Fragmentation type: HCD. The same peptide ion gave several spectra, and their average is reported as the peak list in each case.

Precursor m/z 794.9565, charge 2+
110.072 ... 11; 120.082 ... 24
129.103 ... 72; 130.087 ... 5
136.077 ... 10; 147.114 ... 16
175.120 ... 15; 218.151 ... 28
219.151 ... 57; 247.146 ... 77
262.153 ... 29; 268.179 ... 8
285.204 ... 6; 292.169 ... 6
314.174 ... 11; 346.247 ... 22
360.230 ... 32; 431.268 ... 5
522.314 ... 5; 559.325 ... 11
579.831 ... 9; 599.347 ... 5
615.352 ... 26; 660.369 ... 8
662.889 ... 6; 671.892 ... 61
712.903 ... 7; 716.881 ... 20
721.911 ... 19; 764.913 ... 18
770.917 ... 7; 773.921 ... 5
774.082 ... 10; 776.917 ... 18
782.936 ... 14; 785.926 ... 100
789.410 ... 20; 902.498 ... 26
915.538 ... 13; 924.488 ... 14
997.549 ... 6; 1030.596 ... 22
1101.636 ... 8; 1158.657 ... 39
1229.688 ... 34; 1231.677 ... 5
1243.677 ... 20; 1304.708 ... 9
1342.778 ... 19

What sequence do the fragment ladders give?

Precursor record: m/z 794.9565 | charge 2+ | neutral mass 1587.898 Da.

Starting from water plus a proton (19.018), the y series reads from the C-terminus:
y1 147.114: +128.096 = K
y2 218.151: +71.037 = A
y3 346.247: +128.096 = K
y? 660.369: +314.122 = a gap that could be Q + W
y? 789.410: +129.041 = E
y? 902.498: +113.088 = L/I
y? 1030.596: +128.098 = K
y? 1101.636: +71.040 = A
y? 1158.657: +57.021 = G
y? 1229.688: +71.031 = A
y? 1342.778: +113.090 = L/I
Interval from the last y ion to the full peptide (MH+): 246.13 = a gap that could be F + V

b ladder from the N-terminus, baseline proton = 1.007:
b2 247.146: +246.139 = a gap that could be F + V
b3 360.230: +113.084 = L/I
b4 431.268: +71.038 = A
b? 559.325: +128.057 = a gap that could be Q, or A + G
b? 1243.677: +684.352 = a gap that this step does not resolve
End of the b ladder to MH+ - H2O: 327.22 = a gap that this step does not resolve

From these steps alone: [246.139 Da]LAGAKLE[314.122 Da]KAK. Any L could be I.

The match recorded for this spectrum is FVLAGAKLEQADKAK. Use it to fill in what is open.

FV weighs 246.137, for the gap of 246.139.
QAD weighs 314.123, for the gap of 314.122.
Whole peptide: calculated 1587.898 Da, measured 1587.898.

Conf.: 99%
Peak labels: 247.146: b2+; 129.103: y1-H2O+; 671.892: y13++; 219.151: a2+; 1158.657: y11+; 1229.688: y12+; 360.230: b3+; 218.151: y2+; 902.498: y8+; 615.352: y12++; 120.082: imm(F); 346.247: y3+; 1030.596: y9+; 1243.677: b12+; 789.410: y7+; 721.911: b14++; 1342.778: y13+; 147.114: y1+; 559.325: b6+; 579.831: y11++; 1101.636: y10+; 660.369: y6+; 712.903: b14-H2O++; 662.889: y13-H2O++; 130.087: y1-NH3+; 431.268: b4+